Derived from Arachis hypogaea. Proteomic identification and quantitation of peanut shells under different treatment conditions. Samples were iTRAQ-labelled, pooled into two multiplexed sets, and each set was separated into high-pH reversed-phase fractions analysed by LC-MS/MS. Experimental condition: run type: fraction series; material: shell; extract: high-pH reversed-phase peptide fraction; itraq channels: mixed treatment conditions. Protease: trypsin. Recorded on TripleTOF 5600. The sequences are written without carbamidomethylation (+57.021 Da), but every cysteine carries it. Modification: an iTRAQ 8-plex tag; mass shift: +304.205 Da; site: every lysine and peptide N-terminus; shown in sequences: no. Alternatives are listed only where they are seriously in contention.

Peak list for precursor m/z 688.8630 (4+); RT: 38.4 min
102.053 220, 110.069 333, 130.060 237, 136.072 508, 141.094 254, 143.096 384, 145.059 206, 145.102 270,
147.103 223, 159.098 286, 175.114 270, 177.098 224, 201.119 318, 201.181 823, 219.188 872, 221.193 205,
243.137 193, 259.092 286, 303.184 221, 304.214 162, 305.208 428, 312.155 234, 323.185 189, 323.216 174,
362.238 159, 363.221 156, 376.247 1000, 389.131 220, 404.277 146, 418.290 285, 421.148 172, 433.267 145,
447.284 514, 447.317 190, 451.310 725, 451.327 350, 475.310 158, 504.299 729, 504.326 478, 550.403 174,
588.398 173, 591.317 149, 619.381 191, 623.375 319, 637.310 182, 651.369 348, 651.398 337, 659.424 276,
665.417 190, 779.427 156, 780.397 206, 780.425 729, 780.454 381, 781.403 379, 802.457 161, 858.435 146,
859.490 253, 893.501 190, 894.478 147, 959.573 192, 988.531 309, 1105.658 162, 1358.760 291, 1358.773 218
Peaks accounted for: 451.310 y1, 665.417 y3, 802.457 y4, 859.490 y5, 988.531 y6, 1358.760 y10, 376.247 b1, 447.284 b2, 504.299 b3, 651.369 b4, 780.425 b5, 893.501 b6, 623.375 a4, 389.131 internal SGDE, 102.053 Imm-E, 110.069 Imm-H, 305.208 whole tag
What it could be: {"AAGFEISGDELGTIVEGHDVK": 0.99}
Modified residues: only the fixed ones; Precursor mass error: -11.3 ppm; Share of listed intensity explained: 36%; Cleavages seen: 12 of 20; From protein: Calcium-transporting ATPase (Ahy_Scaffold1g106997, A0A444WU16); Position in protein: 94-114